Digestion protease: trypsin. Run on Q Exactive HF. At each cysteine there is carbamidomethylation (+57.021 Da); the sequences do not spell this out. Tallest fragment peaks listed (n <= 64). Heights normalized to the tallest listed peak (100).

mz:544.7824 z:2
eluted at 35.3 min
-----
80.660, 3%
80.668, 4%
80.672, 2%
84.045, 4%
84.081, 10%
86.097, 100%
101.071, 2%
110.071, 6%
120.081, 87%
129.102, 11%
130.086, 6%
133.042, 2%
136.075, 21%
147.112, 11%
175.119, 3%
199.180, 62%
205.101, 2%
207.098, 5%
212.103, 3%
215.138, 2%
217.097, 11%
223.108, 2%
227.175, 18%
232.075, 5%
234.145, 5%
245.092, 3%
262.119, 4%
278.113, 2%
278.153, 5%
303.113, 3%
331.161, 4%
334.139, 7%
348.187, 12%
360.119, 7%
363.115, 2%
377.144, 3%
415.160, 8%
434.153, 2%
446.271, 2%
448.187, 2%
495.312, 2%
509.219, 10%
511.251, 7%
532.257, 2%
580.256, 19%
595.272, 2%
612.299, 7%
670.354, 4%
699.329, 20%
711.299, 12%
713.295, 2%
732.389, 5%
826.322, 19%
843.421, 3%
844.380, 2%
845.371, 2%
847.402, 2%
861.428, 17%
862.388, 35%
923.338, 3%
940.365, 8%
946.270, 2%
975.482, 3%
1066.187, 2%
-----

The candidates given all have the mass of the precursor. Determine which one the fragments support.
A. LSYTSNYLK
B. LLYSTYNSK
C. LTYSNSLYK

B - LLYSTYNSK.

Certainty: 99%
Identified fragments: 84.081 = immonium K-NH3, 86.097 = immonium L/I, 129.102 = y1-H2O, 130.086 = y1-NH3, 136.075 = immonium Y, 147.112 = y1, 199.180 = a2, 227.175 = b2, 234.145 = y2, 278.113 = int YN, 331.161 = y3-NH3, 348.187 = y3, 511.251 = y4, 595.272 = y5-NH3, 612.299 = y5, 699.329 = y6, 844.380 = y7-H2O, 845.371 = y7-NH3, 862.388 = y7, 975.482 = y8
Probably mixed in: FNDMACAMK, 2+, precursor 544.22. Ions: 262.119 = b2, 278.153 = y2, 377.144 = b3, 509.219 = y4, 580.256 = y5, 711.299 = y6, 826.322 = y7, 940.365 = y8